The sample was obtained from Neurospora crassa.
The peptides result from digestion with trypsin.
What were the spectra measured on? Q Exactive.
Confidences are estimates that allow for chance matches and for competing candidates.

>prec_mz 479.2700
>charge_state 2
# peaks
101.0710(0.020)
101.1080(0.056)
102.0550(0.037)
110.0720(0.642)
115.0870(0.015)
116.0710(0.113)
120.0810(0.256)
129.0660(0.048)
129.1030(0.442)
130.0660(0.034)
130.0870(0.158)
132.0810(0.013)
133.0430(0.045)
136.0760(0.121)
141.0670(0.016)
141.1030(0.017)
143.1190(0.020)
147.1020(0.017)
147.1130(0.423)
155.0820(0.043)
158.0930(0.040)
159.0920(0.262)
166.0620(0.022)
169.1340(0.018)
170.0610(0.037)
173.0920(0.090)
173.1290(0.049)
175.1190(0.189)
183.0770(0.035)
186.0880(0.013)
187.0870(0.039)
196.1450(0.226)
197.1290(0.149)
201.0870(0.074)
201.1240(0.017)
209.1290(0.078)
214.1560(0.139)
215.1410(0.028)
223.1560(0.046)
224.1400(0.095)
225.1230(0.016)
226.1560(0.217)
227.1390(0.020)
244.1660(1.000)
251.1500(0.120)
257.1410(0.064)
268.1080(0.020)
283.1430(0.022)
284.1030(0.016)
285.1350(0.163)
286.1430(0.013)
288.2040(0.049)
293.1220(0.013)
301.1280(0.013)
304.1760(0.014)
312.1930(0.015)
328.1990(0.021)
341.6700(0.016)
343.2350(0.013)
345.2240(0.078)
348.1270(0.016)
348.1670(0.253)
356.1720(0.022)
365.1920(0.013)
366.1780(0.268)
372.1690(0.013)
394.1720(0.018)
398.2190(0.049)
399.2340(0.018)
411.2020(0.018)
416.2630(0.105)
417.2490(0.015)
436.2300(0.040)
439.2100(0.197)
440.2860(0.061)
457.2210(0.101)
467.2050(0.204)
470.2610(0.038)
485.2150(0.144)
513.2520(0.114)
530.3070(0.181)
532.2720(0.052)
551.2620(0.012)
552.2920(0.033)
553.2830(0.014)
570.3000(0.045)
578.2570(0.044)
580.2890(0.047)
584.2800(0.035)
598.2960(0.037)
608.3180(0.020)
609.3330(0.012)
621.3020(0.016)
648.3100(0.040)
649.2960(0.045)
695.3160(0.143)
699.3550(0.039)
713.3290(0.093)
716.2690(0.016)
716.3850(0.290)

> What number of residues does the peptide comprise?
Its length is 8 residues.

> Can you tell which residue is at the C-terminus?
R = arginine.

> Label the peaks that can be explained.
ion	m/z
y1 +R	175.1190
y2 +I	288.2040
y3 +G	345.2240
y4 +A	416.2630
y5 +N	530.3070
y6 +W	716.3850
y1-NH3	158.0930
y3-NH3	328.1990
y4-NH3	399.2340
y5-NH3++	257.1410
y6-NH3	699.3550
b2-H2O	224.1400
b2-NH3	225.1230
b3-NH3	411.2020
a1	101.0710
a2	214.1560
prec-H2O++	470.2610
W immonium	159.0920

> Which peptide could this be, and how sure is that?
QLWNAGIR
Confidence in the match: probable, 90%

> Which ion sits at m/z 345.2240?
At m/z 345.2240 the ion is y3, which denotes the last 3 residues (GIR), charge 1+.

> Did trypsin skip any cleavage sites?
Count: 0.

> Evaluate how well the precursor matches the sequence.
The calculated m/z equals 479.2669; accordingly, the error equals +6.5 ppm.